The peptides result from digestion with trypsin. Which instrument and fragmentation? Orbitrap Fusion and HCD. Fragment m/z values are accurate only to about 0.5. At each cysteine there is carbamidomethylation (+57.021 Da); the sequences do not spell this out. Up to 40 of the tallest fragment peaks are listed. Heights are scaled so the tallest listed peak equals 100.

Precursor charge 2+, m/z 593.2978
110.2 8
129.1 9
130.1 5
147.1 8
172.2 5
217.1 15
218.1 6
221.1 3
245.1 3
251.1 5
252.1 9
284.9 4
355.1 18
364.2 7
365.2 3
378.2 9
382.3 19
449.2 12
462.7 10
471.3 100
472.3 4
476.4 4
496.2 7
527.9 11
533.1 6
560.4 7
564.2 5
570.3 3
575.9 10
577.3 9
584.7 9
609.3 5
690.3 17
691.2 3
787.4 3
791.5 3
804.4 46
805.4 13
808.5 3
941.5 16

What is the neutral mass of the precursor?
1184.581 Da. Working: subtract the proton mass 1.00728 from the m/z, then multiply by 2.

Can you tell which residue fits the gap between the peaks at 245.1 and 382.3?
The observed gap, 137.2, agrees with the residue mass of histidine (H), 137.1.

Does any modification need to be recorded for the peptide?
The answer is no.

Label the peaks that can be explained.
147.1 is y1+, 218.1 is y2+, 378.2 is y3+, 449.2 is y4+, 577.3 is y5+, 690.3 is y6+, 804.4 is y7+, 941.5 is y8+, 471.3 is y8++, 527.9 is y9++, 245.1 is b2+, 382.3 is b3+, 496.2 is b4+, 609.3 is b5+, 808.5 is b7+, 129.1 is y1-H2O+, 560.4 is y5-NH3+, 787.4 is y7-NH3+, 364.2 is b3-H2O+, 791.5 is b7-NH3+, 217.1 is a2+, 110.2 is imm(H), 691.2 is y6+ iso1, 805.4 is y7+ iso1

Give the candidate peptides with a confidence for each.
1. MLHNLQACAK [99%]

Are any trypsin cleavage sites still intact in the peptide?
Count: 0.